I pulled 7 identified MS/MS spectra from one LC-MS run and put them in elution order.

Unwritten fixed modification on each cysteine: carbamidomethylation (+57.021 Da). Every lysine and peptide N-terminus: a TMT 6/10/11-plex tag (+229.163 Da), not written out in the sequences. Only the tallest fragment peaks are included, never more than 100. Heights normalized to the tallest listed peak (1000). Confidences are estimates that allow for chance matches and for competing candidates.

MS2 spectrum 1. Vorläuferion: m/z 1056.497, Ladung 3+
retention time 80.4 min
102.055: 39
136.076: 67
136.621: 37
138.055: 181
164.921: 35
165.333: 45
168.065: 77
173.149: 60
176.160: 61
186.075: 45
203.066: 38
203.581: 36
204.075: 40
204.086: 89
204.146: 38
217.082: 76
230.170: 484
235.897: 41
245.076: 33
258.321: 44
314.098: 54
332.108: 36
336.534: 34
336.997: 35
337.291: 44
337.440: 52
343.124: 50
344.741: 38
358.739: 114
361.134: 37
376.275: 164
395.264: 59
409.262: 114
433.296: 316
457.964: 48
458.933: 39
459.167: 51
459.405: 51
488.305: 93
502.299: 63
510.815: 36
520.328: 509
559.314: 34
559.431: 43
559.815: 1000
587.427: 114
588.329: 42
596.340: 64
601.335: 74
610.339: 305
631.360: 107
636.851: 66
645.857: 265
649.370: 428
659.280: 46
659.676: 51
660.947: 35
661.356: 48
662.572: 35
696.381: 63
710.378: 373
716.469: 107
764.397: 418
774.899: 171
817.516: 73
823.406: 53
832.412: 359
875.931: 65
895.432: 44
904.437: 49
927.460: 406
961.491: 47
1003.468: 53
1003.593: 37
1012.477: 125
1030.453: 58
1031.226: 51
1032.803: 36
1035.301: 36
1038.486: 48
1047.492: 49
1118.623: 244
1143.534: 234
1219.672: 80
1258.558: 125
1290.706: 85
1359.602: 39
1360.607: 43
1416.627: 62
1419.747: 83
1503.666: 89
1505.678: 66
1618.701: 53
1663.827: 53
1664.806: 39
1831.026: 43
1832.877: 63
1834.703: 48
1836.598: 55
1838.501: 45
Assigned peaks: 376.275 [y1] | 433.296 [y2] | 520.328 [y3] | 649.370 [y4] | 764.397 [y5] | 927.460 [y6] | 1143.534 [y8] | 1258.558 [y9] | 1359.602 [y10] | 1416.627 [y11] | 1503.666 [y12] | 1618.701 [y13] | 587.427 [b1] | 716.469 [b2] | 358.739 [b2 2+] | 817.516 [b3] | 409.262 [b3 2+] | 1003.593 [b4] | 502.299 [b4 2+] | 1118.623 [b5] | 559.815 [b5 2+] | 1219.672 [b6] | 610.339 [b6 2+] | 1290.706 [b7] | 645.857 [b7 2+] | 1419.747 [b8] | 710.378 [b8 2+] | 774.899 [b9 2+] | 1663.827 [b10] | 832.412 [b10 2+] | 875.931 [b11 2+] | 904.437 [b12 2+] | 1012.477 [b14 2+] | 631.360 [y4-H2O] | 1038.486 [y7-H2O] | 601.335 [b6-H2O 2+] | 636.851 [b7-H2O 2+] | 823.406 [b10-H2O 2+] | 895.432 [b12-H2O 2+] | 1003.468 [b14-H2O 2+] | 559.431 [a1] | 203.066 [int DS] | 217.082 [int DT] | 245.076 [int ED] | 314.098 [int EDS-H2O] | 332.108 [int EDS] | 361.134 [int DSGT] | 102.055 [Imm-E] | 136.076 [Imm-Y] | 230.170 [whole tag] | 1360.607 [y10 iso1]
Best candidate: KETWDTAEEDSGTDSEYDESGK as its M+1 isotope
Conf.: 99%

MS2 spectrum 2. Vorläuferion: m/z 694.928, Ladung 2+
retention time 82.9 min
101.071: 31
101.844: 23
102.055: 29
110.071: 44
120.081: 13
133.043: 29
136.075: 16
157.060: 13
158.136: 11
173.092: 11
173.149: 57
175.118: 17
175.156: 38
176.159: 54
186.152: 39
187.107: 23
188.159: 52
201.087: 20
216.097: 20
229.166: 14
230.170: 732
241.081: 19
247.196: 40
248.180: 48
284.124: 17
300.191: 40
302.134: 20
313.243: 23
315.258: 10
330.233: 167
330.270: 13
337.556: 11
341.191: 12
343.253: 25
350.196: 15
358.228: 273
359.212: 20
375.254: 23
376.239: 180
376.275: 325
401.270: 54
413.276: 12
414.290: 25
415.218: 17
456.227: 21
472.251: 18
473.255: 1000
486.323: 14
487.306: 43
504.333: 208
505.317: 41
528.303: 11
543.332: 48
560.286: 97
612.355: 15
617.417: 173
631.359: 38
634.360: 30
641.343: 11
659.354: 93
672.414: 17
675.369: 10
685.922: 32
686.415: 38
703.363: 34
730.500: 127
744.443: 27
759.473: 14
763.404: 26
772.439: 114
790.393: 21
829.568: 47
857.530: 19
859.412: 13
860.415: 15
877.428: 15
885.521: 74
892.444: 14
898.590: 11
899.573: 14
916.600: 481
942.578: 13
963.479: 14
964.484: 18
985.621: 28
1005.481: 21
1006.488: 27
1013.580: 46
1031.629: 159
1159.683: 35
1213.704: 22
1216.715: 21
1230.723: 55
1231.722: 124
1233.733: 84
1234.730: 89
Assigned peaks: 376.275 [y1] | 504.333 [y2] | 617.417 [y3] | 730.500 [y4] | 829.568 [y5] | 916.600 [y6] | 1031.629 [y7] | 358.228 [b1] | 473.255 [b2] | 560.286 [b3] | 659.354 [b4] | 772.439 [b5] | 885.521 [b6] | 1013.580 [b7] | 486.323 [y2-H2O] | 487.306 [y2-NH3] | 898.590 [y6-H2O] | 899.573 [y6-NH3] | 456.227 [b2-NH3] | 641.343 [b4-H2O] | 330.233 [a1] | 631.359 [a4] | 744.443 [a5] | 857.530 [a6] | 685.922 [p-H2O 2+] | 686.415 [p-NH3 2+] | 187.107 [int SV] | 284.124 [int N[+0.9840]SV-H2O] | 300.191 [int SVL] | 302.134 [int N[+0.9840]SV] | 413.276 [int SVLL] | 415.218 [int N[+0.9840]SVL] | 101.071 [Imm-Q] | 230.170 [whole tag]
Best candidate: QN[+0.9840]SVLLQK
Conf.: 99%

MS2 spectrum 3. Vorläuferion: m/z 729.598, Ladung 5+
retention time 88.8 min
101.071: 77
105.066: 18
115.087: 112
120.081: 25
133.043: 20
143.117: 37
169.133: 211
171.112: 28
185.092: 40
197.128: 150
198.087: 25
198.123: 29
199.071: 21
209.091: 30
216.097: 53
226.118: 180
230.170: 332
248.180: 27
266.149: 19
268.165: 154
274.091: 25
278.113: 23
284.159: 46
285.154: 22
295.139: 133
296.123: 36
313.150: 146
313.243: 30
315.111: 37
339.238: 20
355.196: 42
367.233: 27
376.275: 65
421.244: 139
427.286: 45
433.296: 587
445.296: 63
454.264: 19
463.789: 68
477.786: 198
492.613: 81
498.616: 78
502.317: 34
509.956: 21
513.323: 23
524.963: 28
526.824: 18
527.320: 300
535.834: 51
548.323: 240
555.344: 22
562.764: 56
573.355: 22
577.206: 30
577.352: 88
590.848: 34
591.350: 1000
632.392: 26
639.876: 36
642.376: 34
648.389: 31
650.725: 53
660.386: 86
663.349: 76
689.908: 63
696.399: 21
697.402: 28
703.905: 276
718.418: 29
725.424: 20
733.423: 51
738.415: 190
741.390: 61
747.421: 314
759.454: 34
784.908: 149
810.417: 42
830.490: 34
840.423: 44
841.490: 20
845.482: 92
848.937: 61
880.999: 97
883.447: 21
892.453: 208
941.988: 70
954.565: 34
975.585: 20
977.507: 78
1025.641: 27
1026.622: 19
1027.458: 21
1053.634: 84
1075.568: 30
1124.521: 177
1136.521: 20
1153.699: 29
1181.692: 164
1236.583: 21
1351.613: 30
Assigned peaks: 376.275 [y1] | 433.296 [y2] | 548.323 [y3] | 663.349 [y4] | 810.417 [y5] | 1124.521 [y8] | 562.764 [y8 2+] | 741.390 [y9 2+] | 784.908 [y10 2+] | 848.937 [y11 2+] | 892.453 [y12 2+] | 941.988 [y13 2+] | 977.507 [y14 2+] | 1075.568 [y16 2+] | 421.244 [b5 2+] | 954.565 [b6] | 477.786 [b6 2+] | 1053.634 [b7] | 527.320 [b7 2+] | 1181.692 [b8] | 591.350 [b8 2+] | 639.876 [b9 2+] | 703.905 [b10 2+] | 747.421 [b11 2+] | 845.482 [b13 2+] | 880.999 [b14 2+] | 266.149 [y3-NH3 2+] | 840.423 [y11-NH3 2+] | 883.447 [y12-H2O 2+] | 696.399 [b4-NH3] | 738.415 [b11-H2O 2+] | 1025.641 [a7] | 1153.699 [a8] | 143.117 [int VA-CO] | 169.133 [int PV-CO] | 171.112 [int VA] | 185.092 [int SP] | 197.128 [int PV] | 198.087 [int QS-H2O] | 198.123 [int QP-CO] | 216.097 [int QS] | 226.118 [int QP] | 268.165 [int PVA] | 284.159 [int SPV] | 295.139 [int PQS-H2O] | 313.150 [int PQS] | 315.111 [int PGC] | 355.196 [int SPVA] | 367.233 [int PVAV] | 427.286 [int SK-H2O] | 445.296 [int SK] | 454.264 [int PVAVS] | 555.344 [int QSK-H2O] | 573.355 [int QSK] | 577.206 [int PGCFD] | 660.386 [int SQSK] | 101.071 [Imm-Q] | 120.081 [Imm-F] | 133.043 [Imm-C(cam)] | 230.170 [whole tag] | 697.402 [b4-NH3 iso1]
Best candidate: RQAQQIVQPQSPVAVSQSKPGCFDN[+0.9840]GK as its M+1 isotope
Conf.: 90%

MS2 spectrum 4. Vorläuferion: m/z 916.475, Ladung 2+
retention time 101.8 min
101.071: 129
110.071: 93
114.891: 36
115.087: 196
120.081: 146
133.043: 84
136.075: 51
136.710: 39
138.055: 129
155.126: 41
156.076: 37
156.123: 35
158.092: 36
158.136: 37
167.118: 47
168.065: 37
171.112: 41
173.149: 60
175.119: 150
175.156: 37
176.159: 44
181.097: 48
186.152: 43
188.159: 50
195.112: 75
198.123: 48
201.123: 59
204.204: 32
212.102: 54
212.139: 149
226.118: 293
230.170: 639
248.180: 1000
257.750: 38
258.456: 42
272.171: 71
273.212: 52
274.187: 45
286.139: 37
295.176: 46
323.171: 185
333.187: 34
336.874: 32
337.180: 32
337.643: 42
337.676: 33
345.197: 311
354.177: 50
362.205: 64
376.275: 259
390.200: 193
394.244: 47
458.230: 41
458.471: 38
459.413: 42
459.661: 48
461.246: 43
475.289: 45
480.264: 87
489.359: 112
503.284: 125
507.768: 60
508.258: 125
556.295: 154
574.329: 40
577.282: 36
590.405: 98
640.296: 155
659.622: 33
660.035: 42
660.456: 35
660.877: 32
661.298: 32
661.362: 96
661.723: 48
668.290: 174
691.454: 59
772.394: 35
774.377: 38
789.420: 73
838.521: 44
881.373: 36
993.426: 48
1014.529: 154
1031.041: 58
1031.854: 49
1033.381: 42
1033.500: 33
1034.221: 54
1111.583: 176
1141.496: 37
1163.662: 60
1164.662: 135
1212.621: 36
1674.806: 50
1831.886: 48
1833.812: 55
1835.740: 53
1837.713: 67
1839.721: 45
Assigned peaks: 376.275 [y1] | 489.359 [y2] | 590.405 [y3] | 691.454 [y4] | 838.521 [y5] | 1163.662 [y8] | 345.197 [b1] | 508.258 [b2] | 668.290 [b3] | 993.426 [b6] | 480.264 [a2] | 640.296 [a3] | 120.081 [Imm-F] | 133.043 [Imm-C(cam)] | 136.075 [Imm-Y] | 230.170 [whole tag] | 1164.662 [y8 iso1]
Best candidate: DYCPNNFTTLK as its M+1 isotope
Conf.: 99%

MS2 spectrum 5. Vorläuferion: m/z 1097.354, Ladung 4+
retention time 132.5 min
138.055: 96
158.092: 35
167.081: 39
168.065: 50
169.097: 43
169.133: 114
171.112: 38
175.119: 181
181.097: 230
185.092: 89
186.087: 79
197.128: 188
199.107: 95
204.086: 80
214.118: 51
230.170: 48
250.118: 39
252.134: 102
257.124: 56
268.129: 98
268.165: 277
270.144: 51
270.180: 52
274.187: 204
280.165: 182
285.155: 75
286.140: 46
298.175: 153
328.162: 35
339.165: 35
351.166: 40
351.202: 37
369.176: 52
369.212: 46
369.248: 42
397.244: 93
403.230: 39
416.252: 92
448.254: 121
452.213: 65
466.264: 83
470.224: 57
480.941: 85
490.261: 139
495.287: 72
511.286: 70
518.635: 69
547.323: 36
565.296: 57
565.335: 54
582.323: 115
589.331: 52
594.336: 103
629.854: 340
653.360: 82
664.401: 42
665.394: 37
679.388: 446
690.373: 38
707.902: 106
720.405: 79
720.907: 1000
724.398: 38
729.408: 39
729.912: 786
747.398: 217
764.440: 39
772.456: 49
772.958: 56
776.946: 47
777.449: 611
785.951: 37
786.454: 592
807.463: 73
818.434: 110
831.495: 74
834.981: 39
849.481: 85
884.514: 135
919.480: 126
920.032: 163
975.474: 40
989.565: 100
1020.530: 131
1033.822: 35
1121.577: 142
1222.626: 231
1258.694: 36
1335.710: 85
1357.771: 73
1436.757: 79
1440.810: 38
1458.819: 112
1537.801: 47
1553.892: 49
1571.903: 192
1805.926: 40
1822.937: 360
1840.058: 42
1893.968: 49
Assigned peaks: 175.119 [y1] | 274.187 [y2] | 403.230 [y3] | 490.261 [y4] | 589.331 [y5] | 690.373 [y6] | 747.398 [y7] | 818.434 [y8] | 919.480 [y9] | 1020.530 [y10] | 1121.577 [y11] | 1222.626 [y12] | 1335.710 [y13] | 1436.757 [y14] | 1537.801 [y15] | 1822.937 [y18] | 1893.968 [y19] | 831.495 [b3] | 416.252 [b3 2+] | 989.565 [b5] | 495.287 [b5 2+] | 594.336 [b7 2+] | 1258.694 [b8] | 629.854 [b8 2+] | 1357.771 [b9] | 679.388 [b9 2+] | 1458.819 [b10] | 729.912 [b10 2+] | 1571.903 [b11] | 786.454 [b11 2+] | 834.981 [b12 2+] | 884.514 [b13 2+] | 920.032 [b14 2+] | 158.092 [y1-NH3] | 1440.810 [b10-H2O] | 720.907 [b10-H2O 2+] | 1553.892 [b11-H2O] | 777.449 [b11-H2O 2+] | 167.081 [int PS-H2O] | 169.097 [int AP] | 169.133 [int PV-CO] | 171.112 [int AV] | 181.097 [int PT-H2O] | 185.092 [int PS] | 186.087 [int NA] | 197.128 [int PV] | 199.107 [int PT] | 214.118 [int VN] | 252.134 [int APT-H2O] | 257.124 [int NAA] | 268.129 [int PST-H2O] | 268.165 [int PVA] | 270.144 [int APT] | 280.165 [int PTV-H2O] | 285.155 [int VNA] | 286.140 [int PST] | 298.175 [int PTV] | 328.162 [int NAAA] | 369.212 [int PTAV] | 397.244 [int PTVV] | 466.264 [int PVAPT] | 511.286 [int PTVVN] | 565.335 [int PVAPTV] | 582.323 [int PTVVNA] | 230.170 [whole tag]
Best candidate: EKDSAPTAVTIPVAPTVVNAAAPSTTTLTTTTAGTVSEVR as its M+2 isotope
Conf.: 95%

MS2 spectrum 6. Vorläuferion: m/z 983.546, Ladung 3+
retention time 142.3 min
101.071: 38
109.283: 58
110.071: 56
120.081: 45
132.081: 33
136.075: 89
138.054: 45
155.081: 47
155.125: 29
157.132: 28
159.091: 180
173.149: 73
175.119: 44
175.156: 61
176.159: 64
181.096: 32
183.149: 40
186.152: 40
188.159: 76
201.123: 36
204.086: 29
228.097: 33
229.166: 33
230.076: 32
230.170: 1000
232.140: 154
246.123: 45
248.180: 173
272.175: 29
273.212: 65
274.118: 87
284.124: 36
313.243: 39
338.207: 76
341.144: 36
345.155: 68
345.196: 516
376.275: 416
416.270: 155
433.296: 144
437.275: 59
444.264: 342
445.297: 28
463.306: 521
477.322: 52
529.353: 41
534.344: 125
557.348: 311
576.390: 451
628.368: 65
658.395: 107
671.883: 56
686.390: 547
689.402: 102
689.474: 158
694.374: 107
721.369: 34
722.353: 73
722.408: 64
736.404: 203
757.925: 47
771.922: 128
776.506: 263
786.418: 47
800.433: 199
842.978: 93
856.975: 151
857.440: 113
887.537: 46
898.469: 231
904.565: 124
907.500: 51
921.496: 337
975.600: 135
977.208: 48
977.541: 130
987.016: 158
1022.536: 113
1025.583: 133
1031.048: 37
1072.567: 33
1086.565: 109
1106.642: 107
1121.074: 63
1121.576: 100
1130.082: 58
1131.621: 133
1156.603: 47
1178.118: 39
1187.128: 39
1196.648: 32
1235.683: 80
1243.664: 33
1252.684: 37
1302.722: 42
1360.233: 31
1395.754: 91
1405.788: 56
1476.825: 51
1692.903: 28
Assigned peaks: 376.275 [y1] | 463.306 [y2] | 576.390 [y3] | 689.474 [y4] | 776.506 [y5] | 904.565 [y6] | 975.600 [y7] | 1106.642 [y8] | 1235.683 [y9] | 1405.788 [y11] | 1476.825 [y12] | 1692.903 [y14] | 1025.583 [y15 2+] | 1131.621 [y17 2+] | 1252.684 [y19 2+] | 345.196 [b1] | 444.264 [b2] | 557.348 [b3] | 686.390 [b4] | 898.469 [b6] | 628.368 [b7 2+] | 671.883 [b8 2+] | 736.404 [b9 2+] | 771.922 [b10 2+] | 800.433 [b11 2+] | 856.975 [b12 2+] | 921.496 [b13 2+] | 987.016 [b14 2+] | 1022.536 [b15 2+] | 1086.565 [b16 2+] | 1130.082 [b17 2+] | 445.297 [y2-H2O] | 887.537 [y6-NH3] | 1187.128 [y18-H2O 2+] | 1121.074 [b17-H2O 2+] | 1121.576 [b17-NH3 2+] | 1178.118 [b18-NH3 2+] | 416.270 [a2] | 529.353 [a3] | 658.395 [a4] | 977.208 [p-H2O 3+] | 977.541 [p-NH3 3+] | 201.123 [int SI] | 786.418 [int PDKSE] | 101.071 [Imm-Q] | 230.170 [whole tag]
Best candidate: DVLEPDKSEAGLEMAQSILSK as its M+1 isotope
Conf.: 99%

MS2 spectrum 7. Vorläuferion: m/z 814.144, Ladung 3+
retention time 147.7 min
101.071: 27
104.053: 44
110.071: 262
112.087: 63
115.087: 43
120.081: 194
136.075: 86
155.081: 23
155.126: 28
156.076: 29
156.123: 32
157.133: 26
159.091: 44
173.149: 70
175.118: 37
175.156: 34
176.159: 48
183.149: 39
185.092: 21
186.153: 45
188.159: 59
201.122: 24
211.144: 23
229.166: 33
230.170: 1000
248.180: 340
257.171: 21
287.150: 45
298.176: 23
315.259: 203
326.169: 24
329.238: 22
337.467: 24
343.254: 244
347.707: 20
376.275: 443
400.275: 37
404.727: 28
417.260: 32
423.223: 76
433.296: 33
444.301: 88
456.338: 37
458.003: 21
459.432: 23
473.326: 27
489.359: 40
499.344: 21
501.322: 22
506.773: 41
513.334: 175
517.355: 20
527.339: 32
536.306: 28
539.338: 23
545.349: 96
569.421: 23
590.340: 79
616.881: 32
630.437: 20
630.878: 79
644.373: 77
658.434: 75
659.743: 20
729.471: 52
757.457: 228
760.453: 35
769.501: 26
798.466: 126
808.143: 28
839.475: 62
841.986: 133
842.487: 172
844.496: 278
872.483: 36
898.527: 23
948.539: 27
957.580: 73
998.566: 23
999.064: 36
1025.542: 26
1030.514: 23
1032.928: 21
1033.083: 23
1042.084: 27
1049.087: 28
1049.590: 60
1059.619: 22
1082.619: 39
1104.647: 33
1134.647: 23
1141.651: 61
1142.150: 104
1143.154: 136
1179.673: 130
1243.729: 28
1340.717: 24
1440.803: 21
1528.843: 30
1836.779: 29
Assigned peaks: 376.275 [y1] | 513.334 [y2] | 257.171 [y2 2+] | 644.373 [y3] | 757.457 [y4] | 872.483 [y5] | 1082.619 [y7] | 1179.673 [y8] | 590.340 [y8 2+] | 798.466 [y11 2+] | 998.566 [y15 2+] | 1049.087 [y16 2+] | 343.254 [b1] | 444.301 [b2] | 545.349 [b3] | 658.434 [b4] | 729.471 [b5] | 844.496 [b6] | 957.580 [b7] | 1104.647 [b8] | 630.878 [b9 2+] | 841.986 [b13 2+] | 898.527 [b14 2+] | 527.339 [b3-H2O] | 1243.729 [b9-NH3] | 315.259 [a1] | 517.355 [a3] | 630.437 [a4] | 183.149 [int PI-CO] | 211.144 [int PI] | 326.169 [int PID] | 417.260 [int LFR] | 423.223 [int PPID] | 536.306 [int PPIDL] | 104.053 [Imm-M] | 110.071 [Imm-H] | 112.087 [Imm-R-NH3] | 120.081 [Imm-F] | 230.170 [whole tag] | 842.487 [b13 2+ iso1] | 999.064 [y15 2+ iso1] | 1049.590 [y16 2+ iso1]
Best candidate: LTTLADLFRPPIDLMHK as its M+1 isotope
Conf.: 99%

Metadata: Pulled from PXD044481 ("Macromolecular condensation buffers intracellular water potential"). Source organism: Mus musculus. Sample conditions: material: primary lung fibroblasts; tmt channels: control, hypoosmotic, hyperosmotic, low temperature, high temperature (duplicates) mixed in one run. Proteolytic enzyme: trypsin. Instrument: Q Exactive; fragmentation: HCD.